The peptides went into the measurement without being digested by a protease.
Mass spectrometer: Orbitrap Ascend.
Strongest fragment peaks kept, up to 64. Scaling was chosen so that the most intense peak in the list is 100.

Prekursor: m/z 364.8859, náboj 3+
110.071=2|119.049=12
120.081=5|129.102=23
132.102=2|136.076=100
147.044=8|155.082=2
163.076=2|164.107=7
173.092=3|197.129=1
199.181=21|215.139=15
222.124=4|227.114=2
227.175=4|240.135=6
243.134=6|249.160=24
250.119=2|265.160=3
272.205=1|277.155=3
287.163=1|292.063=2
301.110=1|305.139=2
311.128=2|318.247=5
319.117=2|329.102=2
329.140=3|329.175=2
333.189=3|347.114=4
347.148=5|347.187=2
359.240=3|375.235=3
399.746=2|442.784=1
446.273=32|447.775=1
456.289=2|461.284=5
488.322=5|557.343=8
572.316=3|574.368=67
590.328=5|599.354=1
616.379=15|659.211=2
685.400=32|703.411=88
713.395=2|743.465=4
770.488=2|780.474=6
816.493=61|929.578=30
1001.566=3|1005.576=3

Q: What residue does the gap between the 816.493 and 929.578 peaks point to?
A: Gap 113.085: leucine or isoleucine (L/I), residue mass 113.084.

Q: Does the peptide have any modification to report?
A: The answer is no.

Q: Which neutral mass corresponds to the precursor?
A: 1091.636 Da, which is the difference m/z − 1.00728 multiplied by 3.

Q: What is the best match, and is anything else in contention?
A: YLLEKSRAI
Assignment confidence: firm, 99%

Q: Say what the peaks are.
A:
* 132.102 = y1
* 136.076 = Y immonium
* 199.181 = internal-LL-CO
* 215.139 = internal-LE-CO
* 227.175 = internal-LL
* 243.134 = internal-LE
* 249.160 = a2
* 277.155 = b2
* 359.240 = y3
* 399.746 = y7-H2O^2+
* 446.273 = y4
* 456.289 = y8-H2O^2+
* 557.343 = y5-NH3
* 574.368 = y5
* 685.400 = y6-H2O
* 703.411 = y6
* 816.493 = y7
* 929.578 = y8